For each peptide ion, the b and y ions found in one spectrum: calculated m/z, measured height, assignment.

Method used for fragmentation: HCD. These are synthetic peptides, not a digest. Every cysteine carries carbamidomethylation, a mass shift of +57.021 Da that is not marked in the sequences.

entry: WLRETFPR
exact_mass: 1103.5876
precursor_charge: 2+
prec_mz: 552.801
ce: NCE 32
peaks:
  175.119: 62  # y(1)+
  272.172: 80  # y(2)+
  300.171: 20  # b(2)+
  325.169: 3  # y(5)++
  403.219: 22  # y(6)++
  419.240: 17  # y(3)+
  456.272: 17  # b(3)+
  459.761: 24  # y(7)++
  520.288: 60  # y(4)+
  585.314: 28  # b(4)+
  649.330: 60  # y(5)+
  686.362: 26  # b(5)+
  805.432: 43  # y(6)+
  833.430: 100  # b(6)+
  930.483: 21  # b(7)+

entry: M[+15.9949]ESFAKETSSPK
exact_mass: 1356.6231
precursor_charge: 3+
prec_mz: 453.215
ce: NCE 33
peaks:
  147.113: 29  # y(1)+
  244.166: 100  # y(2)+
  260.142: 4  # y(5)++
  277.085: 14  # b(2)+
  331.198: 28  # y(3)+
  355.663: 1  # b(6)++
  364.117: 6  # b(3)+
  388.711: 20  # y(7)++
  418.230: 36  # y(4)+
  424.230: 32  # y(8)++
  497.764: 22  # y(9)++
  511.186: 1  # b(4)+
  519.277: 68  # y(5)+
  541.280: 42  # y(10)++
  582.223: 2  # b(5)+
  605.801: 15  # y(11)++
  648.320: 78  # y(6)+
  710.318: 1  # b(6)+
  776.415: 19  # y(7)+
  847.452: 15  # y(8)+
  994.520: 2  # y(9)+

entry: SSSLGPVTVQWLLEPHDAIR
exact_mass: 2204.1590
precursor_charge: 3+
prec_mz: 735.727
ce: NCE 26
peaks:
  175.071: 12  # b(2)+
  175.119: 8  # y(1)+
  262.103: 21  # b(3)+
  288.203: 2  # y(2)+
  306.167: 2  # y(5)++
  354.693: 13  # y(6)++
  359.240: 5  # y(3)+
  375.187: 6  # b(4)+
  419.214: 4  # y(7)++
  432.209: 13  # b(5)+
  474.267: 3  # y(4)+
  475.756: 5  # y(8)++
  532.298: 4  # y(9)++
  611.326: 19  # y(5)+
  625.338: 8  # y(10)++
  628.330: 5  # b(7)+
  689.367: 9  # y(11)++
  708.379: 68  # y(6)+
  729.378: 1  # b(8)+
  738.902: 14  # y(12)++
  789.425: 30  # y(13)++
  837.421: 31  # y(7)+
  838.960: 8  # y(14)++
  887.486: 86  # y(15)++
  915.997: 100  # y(16)++
  950.505: 32  # y(8)+
  972.539: 12  # y(17)++
  1016.055: 11  # y(18)++
  1059.571: 1  # y(19)++
  1063.589: 20  # y(9)+
  1142.584: 2  # b(11)+
  1249.669: 20  # y(10)+
  1377.727: 14  # y(11)+
  1476.796: 4  # y(12)+
  1577.844: 3  # y(13)+

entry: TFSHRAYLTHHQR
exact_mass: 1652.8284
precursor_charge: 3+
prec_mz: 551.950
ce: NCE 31
peaks:
  175.119: 8  # y(1)+
  220.622: 6  # y(3)++
  249.123: 10  # b(2)+
  289.151: 13  # y(4)++
  303.178: 8  # y(2)+
  339.675: 6  # y(5)++
  350.680: 4  # b(6)++
  432.212: 11  # b(7)++
  440.236: 25  # y(3)+
  488.754: 9  # b(8)++
  539.277: 6  # b(9)++
  577.295: 14  # y(4)+
  591.318: 5  # y(9)++
  607.807: 3  # b(10)++
  659.847: 14  # y(10)++
  676.336: 3  # b(11)++
  678.343: 14  # y(5)+
  703.363: 100  # y(11)++
  776.898: 13  # y(12)++
  791.427: 5  # y(6)+
  863.416: 4  # b(7)+
  976.500: 4  # b(8)+
  1077.548: 5  # b(9)+
  1214.607: 4  # b(10)+

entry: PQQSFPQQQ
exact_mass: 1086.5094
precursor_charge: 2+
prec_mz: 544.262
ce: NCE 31
peaks:
  147.076: 45  # y(1)+
  226.119: 92  # b(2)+
  275.135: 29  # y(2)+
  354.177: 100  # b(3)+
  403.194: 2  # y(3)+
  441.209: 26  # b(4)+
  500.246: 71  # y(4)+
  588.278: 53  # b(5)+
  647.315: 3  # y(5)+
  685.330: 5  # b(6)+
  813.389: 10  # b(7)+
  941.448: 3  # b(8)+

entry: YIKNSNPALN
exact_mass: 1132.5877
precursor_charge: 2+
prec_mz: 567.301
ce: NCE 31
peaks:
  133.061: 80  # y(1)+
  246.145: 60  # y(2)+
  277.155: 19  # b(2)+
  360.687: 29  # b(6)++
  409.214: 44  # b(7)++
  414.235: 31  # y(4)+
  444.732: 11  # b(8)++
  519.293: 5  # b(4)+
  606.325: 5  # b(5)+
  720.367: 100  # b(6)+
  729.353: 4  # y(7)+
  817.420: 3  # b(7)+
  857.448: 35  # y(8)+
  888.457: 67  # b(8)+
  1001.541: 12  # b(9)+

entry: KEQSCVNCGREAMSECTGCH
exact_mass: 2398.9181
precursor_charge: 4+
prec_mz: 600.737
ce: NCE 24
peaks:
  156.077: 20  # y(1)+
  187.068: 1  # y(3)++
  237.592: 8  # y(4)++
  316.107: 4  # y(2)+
  317.137: 3  # b(5)++
  317.607: 31  # y(5)++
  366.671: 3  # b(6)++
  373.129: 39  # y(3)+
  382.129: 5  # y(6)++
  386.203: 3  # b(3)+
  423.692: 7  # b(7)++
  425.645: 16  # y(7)++
  450.196: 3  # b(11)+++
  473.875: 9  # b(12)+++
  474.177: 59  # y(4)+
  503.708: 5  # b(8)++
  546.566: 8  # b(14)+++
  589.580: 7  # b(15)+++
  589.894: 3  # y(15)+++
  633.266: 22  # b(5)+
  634.207: 72  # y(5)+
  674.790: 11  # b(11)++
  697.766: 12  # y(12)++
  710.309: 77  # b(12)++
  732.334: 10  # b(6)+
  763.250: 13  # y(6)+
  775.829: 100  # b(13)++
  777.781: 20  # y(13)++
  819.345: 46  # b(14)++
  834.803: 24  # y(14)++
  846.377: 4  # b(7)+
  850.282: 21  # y(7)+
  883.866: 58  # b(15)++
  963.882: 9  # b(16)++